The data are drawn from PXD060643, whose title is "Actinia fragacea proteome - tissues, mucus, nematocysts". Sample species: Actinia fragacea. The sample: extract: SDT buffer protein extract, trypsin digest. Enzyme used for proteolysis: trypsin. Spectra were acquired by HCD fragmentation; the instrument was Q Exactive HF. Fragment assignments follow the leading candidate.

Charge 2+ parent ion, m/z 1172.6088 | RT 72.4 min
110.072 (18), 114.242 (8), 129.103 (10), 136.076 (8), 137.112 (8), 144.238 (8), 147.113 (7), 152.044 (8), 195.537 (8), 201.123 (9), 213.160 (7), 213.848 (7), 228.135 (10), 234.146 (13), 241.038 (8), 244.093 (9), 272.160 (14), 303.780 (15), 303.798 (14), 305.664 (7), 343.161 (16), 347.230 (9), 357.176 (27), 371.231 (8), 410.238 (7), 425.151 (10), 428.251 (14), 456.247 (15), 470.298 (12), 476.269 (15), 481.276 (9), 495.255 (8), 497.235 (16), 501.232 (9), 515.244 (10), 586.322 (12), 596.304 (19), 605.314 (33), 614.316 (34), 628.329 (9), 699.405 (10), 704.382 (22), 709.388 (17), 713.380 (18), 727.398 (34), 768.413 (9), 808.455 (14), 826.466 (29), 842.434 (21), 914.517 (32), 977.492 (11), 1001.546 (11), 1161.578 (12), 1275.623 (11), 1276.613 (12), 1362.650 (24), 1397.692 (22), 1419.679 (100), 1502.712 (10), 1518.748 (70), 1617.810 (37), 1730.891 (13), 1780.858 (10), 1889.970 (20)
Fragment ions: y1 147.113; y2 234.146; y3 347.230; y4 476.269; y5 605.314; y6 704.382; y8 914.517; y9 1001.546; y10 1161.578; y11 1275.623; y12 1362.650; y13 1419.679; y14 1518.748; y15 1617.810; y16 1730.891; b3 228.135; b4 357.176; b5 456.247; b7 614.316; b8 727.398; b9 826.466; y1-H2O 129.103; b7-H2O 596.304; b8-H2O 709.388; b9-H2O 808.455; a5 428.251; a7 586.322; a8 699.405; internal LS 201.123; internal LV 213.160; internal GGE 244.093; internal SAL 272.160; internal GGEV 343.161; internal VSAL 371.231
Sequence: LGGEVSALVVGSNC[+57.0215]SPIVEELSK (75%)
Precursor neutral mass: 2343.203 Da